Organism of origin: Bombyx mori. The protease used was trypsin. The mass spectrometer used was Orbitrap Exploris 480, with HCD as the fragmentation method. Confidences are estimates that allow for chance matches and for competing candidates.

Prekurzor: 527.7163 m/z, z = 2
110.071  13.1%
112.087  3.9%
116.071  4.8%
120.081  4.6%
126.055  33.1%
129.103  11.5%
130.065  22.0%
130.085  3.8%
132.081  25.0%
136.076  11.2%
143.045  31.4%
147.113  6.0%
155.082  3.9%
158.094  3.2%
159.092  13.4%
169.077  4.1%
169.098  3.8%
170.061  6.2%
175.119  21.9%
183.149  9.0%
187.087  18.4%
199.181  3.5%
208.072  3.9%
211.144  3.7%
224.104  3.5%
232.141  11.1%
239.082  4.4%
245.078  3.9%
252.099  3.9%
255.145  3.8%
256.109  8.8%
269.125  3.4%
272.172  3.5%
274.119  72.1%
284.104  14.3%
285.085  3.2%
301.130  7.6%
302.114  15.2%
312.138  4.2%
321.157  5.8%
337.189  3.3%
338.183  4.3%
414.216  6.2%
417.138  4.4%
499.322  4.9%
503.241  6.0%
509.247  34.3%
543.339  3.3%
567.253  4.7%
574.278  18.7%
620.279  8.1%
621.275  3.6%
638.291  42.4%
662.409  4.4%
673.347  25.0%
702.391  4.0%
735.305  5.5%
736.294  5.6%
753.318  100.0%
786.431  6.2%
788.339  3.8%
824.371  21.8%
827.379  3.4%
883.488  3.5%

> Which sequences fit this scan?
  DWDEGNYR | 0.99

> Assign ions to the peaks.
y1+ at 175.119, y2+ at 338.183, y4+ at 509.247, y5+ at 638.291, y6+ at 753.318, b2+ at 302.114, b3+ at 417.138, y1-NH3+ at 158.094, y2-NH3+ at 321.157, y5-H2O+ at 620.279, y6-H2O+ at 735.305, y6-NH3+ at 736.294, b2-H2O+ at 284.104, a2+ at 274.119, int(DE) at 245.078, R-NH3 immonium at 112.087, Y immonium at 136.076, W immonium at 159.092
Likely also present: NGPIVAC(+57.02)APR [z=2] - b3+ at 269.125, y2+ at 272.172, y4+ at 503.241, y5+ at 574.278, y6+ at 673.347, y7+ at 786.431, y8+ at 883.488